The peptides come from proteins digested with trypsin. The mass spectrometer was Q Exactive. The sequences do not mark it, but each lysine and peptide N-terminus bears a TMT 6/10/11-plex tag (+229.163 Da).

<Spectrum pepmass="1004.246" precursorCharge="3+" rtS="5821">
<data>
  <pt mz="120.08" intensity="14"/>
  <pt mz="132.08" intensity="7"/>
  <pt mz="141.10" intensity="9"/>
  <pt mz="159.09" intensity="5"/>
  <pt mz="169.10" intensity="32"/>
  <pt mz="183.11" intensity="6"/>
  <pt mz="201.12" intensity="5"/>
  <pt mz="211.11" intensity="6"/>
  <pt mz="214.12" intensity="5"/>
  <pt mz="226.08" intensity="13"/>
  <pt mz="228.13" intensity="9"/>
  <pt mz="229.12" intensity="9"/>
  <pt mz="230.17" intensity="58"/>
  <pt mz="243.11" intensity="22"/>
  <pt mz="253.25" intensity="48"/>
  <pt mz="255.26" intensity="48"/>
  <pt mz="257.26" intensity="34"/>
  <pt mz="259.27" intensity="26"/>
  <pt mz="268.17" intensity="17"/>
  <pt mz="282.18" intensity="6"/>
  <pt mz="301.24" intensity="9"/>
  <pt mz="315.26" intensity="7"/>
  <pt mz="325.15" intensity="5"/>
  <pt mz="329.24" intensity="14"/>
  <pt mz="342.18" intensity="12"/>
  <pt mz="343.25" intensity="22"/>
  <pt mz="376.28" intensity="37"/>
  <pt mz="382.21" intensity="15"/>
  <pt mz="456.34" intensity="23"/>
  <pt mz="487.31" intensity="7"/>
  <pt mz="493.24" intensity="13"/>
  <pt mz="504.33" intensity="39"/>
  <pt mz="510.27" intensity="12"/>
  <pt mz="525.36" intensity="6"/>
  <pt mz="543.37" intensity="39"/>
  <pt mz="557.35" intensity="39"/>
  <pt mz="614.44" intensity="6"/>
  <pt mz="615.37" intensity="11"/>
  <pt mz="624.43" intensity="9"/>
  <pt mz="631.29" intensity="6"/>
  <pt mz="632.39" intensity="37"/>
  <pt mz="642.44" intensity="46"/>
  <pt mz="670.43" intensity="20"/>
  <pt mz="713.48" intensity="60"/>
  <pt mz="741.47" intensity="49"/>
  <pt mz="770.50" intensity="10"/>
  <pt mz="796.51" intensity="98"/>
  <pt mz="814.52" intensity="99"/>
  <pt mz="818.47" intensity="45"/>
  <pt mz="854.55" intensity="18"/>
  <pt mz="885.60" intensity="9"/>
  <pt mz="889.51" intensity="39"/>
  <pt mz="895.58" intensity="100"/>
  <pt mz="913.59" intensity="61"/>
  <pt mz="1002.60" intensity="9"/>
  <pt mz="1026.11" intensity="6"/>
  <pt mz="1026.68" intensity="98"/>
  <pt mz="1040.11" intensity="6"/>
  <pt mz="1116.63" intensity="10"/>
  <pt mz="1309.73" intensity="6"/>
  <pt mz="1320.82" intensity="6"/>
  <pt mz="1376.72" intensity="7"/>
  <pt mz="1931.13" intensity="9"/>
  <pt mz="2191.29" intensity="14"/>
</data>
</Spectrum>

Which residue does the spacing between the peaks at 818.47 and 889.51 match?
That is a gap of 71.04, so it matches alanine (A) (residue mass 71.04).

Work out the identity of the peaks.
376.28 (y1 +K); 504.33 (y2 +Q); 632.39 (y3 +Q); 818.47 (y4 +W); 889.51 (y5 +A); 1002.60 (y6 +L); 1116.63 (y7 +N); 1376.72 (y9 +EM); 343.25 (b1 +L); 456.34 (b2 +L); 543.37 (b3 +S); 642.44 (b4 +V); 713.48 (b5 +A); 814.52 (b6 +T); 913.59 (b7 +V); 1026.68 (b8 +L); 487.31 (y2-17); 615.37 (y3-17); 525.36 (b3-18); 624.43 (b4-18); 796.51 (b6-18); 895.58 (b7-18); 315.26 (a1); 614.44 (a4); 885.60 (a7); 141.10 (internal PA-28); 169.10 (internal PA); 183.11 (internal LS-18); 201.12 (internal LS); 211.11 (internal VE-18); 214.12 (internal VN); 228.13 (internal QV); 229.12 (internal VE); 243.11 (internal NQ); 268.17 (internal PAV); 282.18 (internal LPA); 342.18 (internal VNQ); 382.21 (internal PAVN); 510.27 (internal PAVNQ); 159.09 (W immonium); 230.17 (whole tag)

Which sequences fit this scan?
* LLSVATVLPAVNQVEMNLAWQQK | confident

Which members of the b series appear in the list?
b1, b2, b3, b4, b5, b6, b7 and b8.